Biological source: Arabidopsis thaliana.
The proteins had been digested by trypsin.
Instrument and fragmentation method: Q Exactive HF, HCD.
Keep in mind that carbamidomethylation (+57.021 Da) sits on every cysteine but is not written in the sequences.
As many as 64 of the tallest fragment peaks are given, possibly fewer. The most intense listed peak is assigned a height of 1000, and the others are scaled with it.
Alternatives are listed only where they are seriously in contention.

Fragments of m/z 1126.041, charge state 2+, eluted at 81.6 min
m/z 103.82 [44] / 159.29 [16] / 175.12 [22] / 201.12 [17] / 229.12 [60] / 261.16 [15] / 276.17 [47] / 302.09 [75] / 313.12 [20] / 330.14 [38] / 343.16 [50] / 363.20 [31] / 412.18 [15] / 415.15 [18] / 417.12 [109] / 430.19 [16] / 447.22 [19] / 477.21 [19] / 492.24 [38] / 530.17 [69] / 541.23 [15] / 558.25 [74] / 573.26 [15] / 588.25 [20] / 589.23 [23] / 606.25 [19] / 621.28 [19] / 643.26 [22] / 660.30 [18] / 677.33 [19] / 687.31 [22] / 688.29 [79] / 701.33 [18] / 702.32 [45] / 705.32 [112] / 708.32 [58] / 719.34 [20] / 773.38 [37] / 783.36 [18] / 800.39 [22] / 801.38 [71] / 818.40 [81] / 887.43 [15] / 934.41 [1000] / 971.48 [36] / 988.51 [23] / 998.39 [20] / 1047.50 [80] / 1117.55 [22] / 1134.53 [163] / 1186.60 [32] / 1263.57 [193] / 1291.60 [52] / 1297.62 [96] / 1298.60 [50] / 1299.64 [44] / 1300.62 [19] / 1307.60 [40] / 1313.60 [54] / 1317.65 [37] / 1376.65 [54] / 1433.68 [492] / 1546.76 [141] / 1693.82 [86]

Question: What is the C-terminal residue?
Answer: Arginine (R).

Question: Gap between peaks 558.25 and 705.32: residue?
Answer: gap=147.07; residue=phenylalanine (F); residue mass=147.07

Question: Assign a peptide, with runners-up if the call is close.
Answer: VENSQFIGLESIPESEESTR (confidence 0.99)

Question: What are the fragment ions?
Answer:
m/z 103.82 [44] [none] / 159.29 [16] [none] / 175.12 [22] [y1] / 201.12 [17] [a2] / 229.12 [60] [b2] / 261.16 [15] [FI internal] / 276.17 [47] [y2] / 302.09 [75] [none] / 313.12 [20] [none] / 330.14 [38] [NSQ internal] / 343.16 [50] [b3] / 363.20 [31] [y3] / 412.18 [15] [b4-H2O] / 415.15 [18] [none] / 417.12 [109] [none] / 430.19 [16] [b4] / 447.22 [19] [none] / 477.21 [19] [NSQF internal] / 492.24 [38] [y4] / 530.17 [69] [none] / 541.23 [15] [b5-NH3] / 558.25 [74] [b5] / 573.26 [15] [none] / 588.25 [20] [none] / 589.23 [23] [none] / 606.25 [19] [none] / 621.28 [19] [y5] / 643.26 [22] [none] / 660.30 [18] [none] / 677.33 [19] [a6] / 687.31 [22] [b6-H2O] / 688.29 [79] [b6-NH3] / 701.33 [18] [none] / 702.32 [45] [none] / 705.32 [112] [b6] / 708.32 [58] [y6] / 719.34 [20] [none] / 773.38 [37] [none] / 783.36 [18] [none] / 800.39 [22] [b7-H2O] / 801.38 [71] [b7-NH3] / 818.40 [81] [b7] / 887.43 [15] [none] / 934.41 [1000] [y8] / 971.48 [36] [b9-NH3] / 988.51 [23] [b9] / 998.39 [20] [none] / 1047.50 [80] [y9] / 1117.55 [22] [b10] / 1134.53 [163] [y10] / 1186.60 [32] [none] / 1263.57 [193] [y11] / 1291.60 [52] [none] / 1297.62 [96] [none] / 1298.60 [50] [none] / 1299.64 [44] [none] / 1300.62 [19] [none] / 1307.60 [40] [none] / 1313.60 [54] [none] / 1317.65 [37] [none] / 1376.65 [54] [y12] / 1433.68 [492] [y13] / 1546.76 [141] [y14] / 1693.82 [86] [y15]